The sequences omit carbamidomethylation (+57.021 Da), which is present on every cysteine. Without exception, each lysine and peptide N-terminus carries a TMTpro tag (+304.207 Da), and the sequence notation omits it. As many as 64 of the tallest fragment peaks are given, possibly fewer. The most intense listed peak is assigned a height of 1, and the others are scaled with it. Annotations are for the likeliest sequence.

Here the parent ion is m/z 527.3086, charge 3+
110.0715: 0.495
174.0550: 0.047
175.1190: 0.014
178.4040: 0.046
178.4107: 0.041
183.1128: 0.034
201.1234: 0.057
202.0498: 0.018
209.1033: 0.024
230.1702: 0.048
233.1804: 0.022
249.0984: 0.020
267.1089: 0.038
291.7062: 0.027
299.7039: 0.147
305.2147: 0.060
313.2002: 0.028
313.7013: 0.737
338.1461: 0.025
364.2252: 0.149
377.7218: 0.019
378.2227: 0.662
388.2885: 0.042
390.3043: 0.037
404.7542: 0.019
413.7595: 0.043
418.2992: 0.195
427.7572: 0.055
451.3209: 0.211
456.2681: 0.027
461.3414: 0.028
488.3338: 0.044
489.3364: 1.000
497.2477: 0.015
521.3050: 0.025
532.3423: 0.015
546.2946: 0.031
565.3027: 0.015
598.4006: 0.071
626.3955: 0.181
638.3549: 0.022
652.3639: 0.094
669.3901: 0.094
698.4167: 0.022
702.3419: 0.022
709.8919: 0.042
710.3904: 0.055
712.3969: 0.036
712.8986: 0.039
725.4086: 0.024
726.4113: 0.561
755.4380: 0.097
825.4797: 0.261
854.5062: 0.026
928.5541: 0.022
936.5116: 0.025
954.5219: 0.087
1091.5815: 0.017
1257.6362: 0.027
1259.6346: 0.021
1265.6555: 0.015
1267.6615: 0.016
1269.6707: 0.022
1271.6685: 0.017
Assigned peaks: 451.3209 is y1 +K | 669.3901 is y2 +W[+31.9898] | 726.4113 is y3 +G | 825.4797 is y4 +V | 954.5219 is y5 +E | 1091.5815 is y6 +H | 546.2946 is y6++ | 418.2992 is b1 +L | 489.3364 is b2 +A | 626.3955 is b3 +H | 313.7013 is b3++ | 755.4380 is b4 +E | 378.2227 is b4++ | 854.5062 is b5 +V | 427.7572 is b5++ | 456.2681 is b6++ +G | 565.3027 is b7++ +W[+31.9898] | 652.3639 is y2-NH3 | 936.5116 is y5-H2O | 390.3043 is a1 | 461.3414 is a2 | 598.4006 is a3 | 521.3050 is parent-H2O+++ | 209.1033 is int AH | 249.0984 is int HE-H2O | 267.1089 is int HE | 338.1461 is int AHE | 110.0715 is imm H | 305.2147 is whole tag
Peptide call: LAHEVGW[+31.9898]K [0.90]
Formula: C60[13C]14H116N14[15N]4O19
Monoisotopic mass: 1578.9015 Da
Error: +1.5 ppm
Bond coverage: 7 of 7
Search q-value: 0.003
From protein: Large ribosomal subunit protein uL13 (RPL13A, P40429)
Protein's organism: Homo sapiens
Order taken from the database: none

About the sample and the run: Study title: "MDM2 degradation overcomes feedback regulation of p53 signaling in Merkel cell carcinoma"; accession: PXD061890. The analysed material came from Homo sapiens. Cleaved with trypsin. Instrument and fragmentation method: Orbitrap Fusion Lumos, HCD.